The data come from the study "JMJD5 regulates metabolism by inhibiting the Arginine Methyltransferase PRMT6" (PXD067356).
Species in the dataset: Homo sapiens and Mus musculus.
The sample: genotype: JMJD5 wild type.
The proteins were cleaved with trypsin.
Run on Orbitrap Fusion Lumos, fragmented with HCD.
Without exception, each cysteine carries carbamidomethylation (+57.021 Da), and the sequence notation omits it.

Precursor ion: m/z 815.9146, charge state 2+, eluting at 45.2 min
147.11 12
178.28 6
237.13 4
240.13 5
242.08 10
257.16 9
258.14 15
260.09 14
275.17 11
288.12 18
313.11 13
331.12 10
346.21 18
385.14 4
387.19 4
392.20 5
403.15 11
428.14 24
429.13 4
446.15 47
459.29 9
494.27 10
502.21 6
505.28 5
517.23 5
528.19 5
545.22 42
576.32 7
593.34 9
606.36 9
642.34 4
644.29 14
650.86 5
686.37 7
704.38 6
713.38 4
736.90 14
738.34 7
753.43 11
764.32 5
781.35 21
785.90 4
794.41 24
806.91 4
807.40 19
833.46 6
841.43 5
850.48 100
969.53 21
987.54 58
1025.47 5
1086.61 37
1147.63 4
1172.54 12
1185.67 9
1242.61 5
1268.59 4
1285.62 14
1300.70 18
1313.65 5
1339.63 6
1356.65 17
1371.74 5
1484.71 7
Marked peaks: 850.48 y7, 987.54 y8, 446.15 b4, 545.22 b5, 1086.61 y9, 428.14 b4-H2O, 781.35 b7, 807.40 parent-NH3^2, 1300.70 y11, 346.21 y3, 288.12 internal TAD, 1356.65 b12, 258.14 y2-NH3, 736.90 y13^2, 260.09 b2, 1285.62 b11, 644.29 b6, 313.11 b3-H2O, 1172.54 b10, 147.11 y1, 275.17 y2, 753.43 y6, 331.12 b3, 494.27 y8^2, 242.08 b2-H2O, 257.16 y2-H2O, 1185.67 y10, 606.36 y5, 593.34 y10^2, 459.29 y4, 1484.71 b13, 686.37 y12^2, 576.32 internal PFFLA, 833.46 y7-NH3, 704.38 internal PFFLAQ, 517.23 a5, 505.28 internal PFFL, 392.20 internal PFF, 650.86 y11^2, 1371.74 y12, 1025.47 b9, 237.13 internal VH, 642.34 y11-NH3^2, 806.91 parent-H2O^2, 387.19 internal TADV
Potential peptides:
* [Carbamyl]-DTADVVHPFFLAQK, low
Measured neutral mass: 1629.815 Da